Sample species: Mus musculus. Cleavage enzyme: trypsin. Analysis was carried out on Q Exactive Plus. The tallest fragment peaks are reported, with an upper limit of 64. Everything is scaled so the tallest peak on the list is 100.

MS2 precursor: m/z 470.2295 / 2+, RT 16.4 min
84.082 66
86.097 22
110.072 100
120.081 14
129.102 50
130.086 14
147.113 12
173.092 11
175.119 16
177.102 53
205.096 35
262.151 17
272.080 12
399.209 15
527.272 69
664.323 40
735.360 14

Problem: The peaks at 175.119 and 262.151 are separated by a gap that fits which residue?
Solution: That is a gap of 87.032, so it matches serine (S) (residue mass 87.032).

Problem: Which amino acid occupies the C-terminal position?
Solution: Arginine, i.e. R.

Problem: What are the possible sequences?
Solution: {"GFAHQHSR": "almost certain"}

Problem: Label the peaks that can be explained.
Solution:
110.072 → imm(H)
120.081 → imm(F)
175.119 → y1+
177.102 → a2+
205.096 → b2+
262.151 → y2+
399.209 → y3+
527.272 → y4+
664.323 → y5+
735.360 → y6+